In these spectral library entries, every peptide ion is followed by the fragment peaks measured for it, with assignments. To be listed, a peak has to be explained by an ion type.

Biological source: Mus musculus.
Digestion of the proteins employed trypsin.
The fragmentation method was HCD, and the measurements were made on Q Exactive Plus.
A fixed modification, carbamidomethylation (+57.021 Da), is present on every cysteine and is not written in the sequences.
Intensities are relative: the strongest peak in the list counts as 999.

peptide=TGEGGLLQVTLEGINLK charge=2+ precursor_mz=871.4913
129.102:323[y1-H2O]  130.086:156[y1-NH3]  147.113:327[y1]  159.076:258[b2]  187.072:163[internal-GE]  228.134:245[internal-QV]  244.092:160[internal-GEG]  311.169:156[internal-QVT-H2O]  329.180:154[internal-QVT]  374.239:439[y3]
384.151:332[b5-H2O]  414.198:146[internal-EGIN]  487.251:368[a6]  497.234:563[b6-H2O]  515.245:316[b6]  544.345:602[y5]  600.335:190[a7]  610.319:413[b7-H2O]  628.328:246[b7]  673.386:404[y6]
786.468:359[y7]  887.519:999[y8]  986.589:867[y9]  1097.620:462[y10-NH3]  1114.647:835[y10]  1227.727:704[y11]  1454.856:154[y14]
Estimated confidence: 99%